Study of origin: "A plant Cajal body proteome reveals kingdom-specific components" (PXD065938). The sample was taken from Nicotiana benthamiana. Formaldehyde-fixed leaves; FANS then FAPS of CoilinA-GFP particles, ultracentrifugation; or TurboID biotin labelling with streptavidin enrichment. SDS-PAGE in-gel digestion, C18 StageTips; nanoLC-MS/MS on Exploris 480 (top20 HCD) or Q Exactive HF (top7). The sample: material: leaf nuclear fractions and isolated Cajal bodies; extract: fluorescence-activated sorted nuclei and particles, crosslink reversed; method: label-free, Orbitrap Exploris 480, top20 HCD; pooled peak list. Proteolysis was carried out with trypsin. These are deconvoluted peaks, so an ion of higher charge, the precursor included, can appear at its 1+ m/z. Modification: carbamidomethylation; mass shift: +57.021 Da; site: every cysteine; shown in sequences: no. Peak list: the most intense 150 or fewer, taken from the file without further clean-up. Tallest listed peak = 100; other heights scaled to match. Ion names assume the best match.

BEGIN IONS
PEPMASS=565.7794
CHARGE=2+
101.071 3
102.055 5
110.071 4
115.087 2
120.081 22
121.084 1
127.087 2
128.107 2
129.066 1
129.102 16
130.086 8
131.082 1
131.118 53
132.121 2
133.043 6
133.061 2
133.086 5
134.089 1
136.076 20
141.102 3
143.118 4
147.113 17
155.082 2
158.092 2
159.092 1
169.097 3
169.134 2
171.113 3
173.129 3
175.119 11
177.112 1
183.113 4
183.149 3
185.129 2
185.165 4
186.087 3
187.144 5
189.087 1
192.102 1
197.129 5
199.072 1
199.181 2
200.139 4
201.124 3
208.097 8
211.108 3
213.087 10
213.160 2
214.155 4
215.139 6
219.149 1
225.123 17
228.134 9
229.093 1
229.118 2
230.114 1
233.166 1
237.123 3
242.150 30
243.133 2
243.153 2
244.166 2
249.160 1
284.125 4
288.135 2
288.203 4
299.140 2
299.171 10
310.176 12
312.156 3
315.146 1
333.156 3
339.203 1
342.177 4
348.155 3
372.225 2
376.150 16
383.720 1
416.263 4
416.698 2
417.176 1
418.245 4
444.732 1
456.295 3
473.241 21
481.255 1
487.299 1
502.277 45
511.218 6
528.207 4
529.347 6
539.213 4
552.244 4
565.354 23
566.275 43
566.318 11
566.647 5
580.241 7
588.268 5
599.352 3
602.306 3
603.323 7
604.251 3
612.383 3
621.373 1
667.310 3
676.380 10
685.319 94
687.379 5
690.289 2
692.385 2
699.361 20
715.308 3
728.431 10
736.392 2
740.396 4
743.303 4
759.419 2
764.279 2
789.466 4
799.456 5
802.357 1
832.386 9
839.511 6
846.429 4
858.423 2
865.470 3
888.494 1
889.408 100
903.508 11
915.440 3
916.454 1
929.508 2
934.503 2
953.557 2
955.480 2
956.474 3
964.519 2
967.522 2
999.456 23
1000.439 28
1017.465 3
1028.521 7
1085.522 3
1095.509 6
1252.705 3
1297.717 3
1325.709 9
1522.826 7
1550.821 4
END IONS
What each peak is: y1 +K = 147.113, y2 +Y = 310.176, y3 +Y = 473.241, y4 +D = 588.268, y5 +P = 685.319, y6 +F = 832.386, y6²⁺ = 416.698, y7 +G = 889.408, y8 +Q = 1017.465, b2 +LQ = 242.150, b3 +G = 299.171, y1-H2O = 129.102, y1-NH3 = 130.086, y5-H2O = 667.310, y8-H2O = 999.456, y8-NH3 = 1000.439, b2-NH3 = 225.123, a2 = 214.155, int QG-CO = 158.092, int QG = 186.087, int PD = 213.087, int QGF = 333.156, int PDY = 376.150, int GFPD = 417.176, int PDYY = 539.213, Imm-Q = 101.071, Imm-F = 120.081, Imm-Y = 136.076, Imm-F iso1 = 121.084, b2 iso1 = 243.153
Sequences that fit:
1. LQGFPDYYK	near certain
Elemental formula: C55H75N11O15
Calculated mass: 1129.5444 Da
Precursor mass error: -0.1 ppm
Share of listed intensity explained: 46%
Observed mass: 1129.544 Da